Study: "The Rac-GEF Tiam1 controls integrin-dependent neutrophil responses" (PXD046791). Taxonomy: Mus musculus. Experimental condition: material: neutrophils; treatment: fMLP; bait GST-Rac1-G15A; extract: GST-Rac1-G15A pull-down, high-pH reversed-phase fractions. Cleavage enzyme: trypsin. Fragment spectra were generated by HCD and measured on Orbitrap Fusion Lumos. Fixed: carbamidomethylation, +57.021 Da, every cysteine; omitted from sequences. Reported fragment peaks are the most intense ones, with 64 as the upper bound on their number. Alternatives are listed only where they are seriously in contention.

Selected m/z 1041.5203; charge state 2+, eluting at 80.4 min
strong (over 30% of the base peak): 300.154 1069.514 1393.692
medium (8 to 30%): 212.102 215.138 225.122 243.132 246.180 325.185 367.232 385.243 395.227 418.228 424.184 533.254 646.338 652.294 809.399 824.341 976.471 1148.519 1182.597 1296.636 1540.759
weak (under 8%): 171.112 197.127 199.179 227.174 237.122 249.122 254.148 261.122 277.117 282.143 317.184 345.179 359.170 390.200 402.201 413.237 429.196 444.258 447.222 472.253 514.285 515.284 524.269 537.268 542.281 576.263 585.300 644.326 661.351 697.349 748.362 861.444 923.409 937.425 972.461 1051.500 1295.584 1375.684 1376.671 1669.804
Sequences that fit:
- ELGLEFPNLPYYIDGDVK, firm, 99%
Molecular formula: C98H144N20O30 | Calculated mass: 2081.0357 Da | Error: -4.6 ppm | Explained intensity: 80% | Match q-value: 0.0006 | Species: Schistosoma japonicum | Neutral mass: 2081.026 Da | Cleavage: one end was not made by the enzyme | Order taken from the database: E1-L2, G15-D16, V17-K18
Assigned peaks:
171.112  internal-LG
212.102  internal-PN
215.138  a2
225.122  b2-H2O
243.132  b2
246.180  y2
249.122  internal-EF-CO
261.122  internal-PY
277.117  internal-EF
282.143  b3-H2O
300.154  b3
325.185  internal-PNL
359.170  internal-FPN
385.243  a4
390.200  internal-LEF
395.227  b4-H2O
413.237  b4
418.228  y4
424.184  internal-PYY
447.222  internal-GLEF
472.253  internal-FPNL
514.285  a5
524.269  b5-H2O
533.254  y5
537.268  internal-LPYY
542.281  b5
585.300  internal-PNLPY
646.338  y6
652.294  internal-PYYID
697.349  y12²⁺
748.362  internal-PNLPYY
809.399  y7
972.461  y8
1051.500  y9-H2O
1069.514  y9
1182.597  y10
1296.636  y11
1375.684  y12-H2O
1376.671  y12-NH3
1393.692  y12
1540.759  y13
1669.804  y14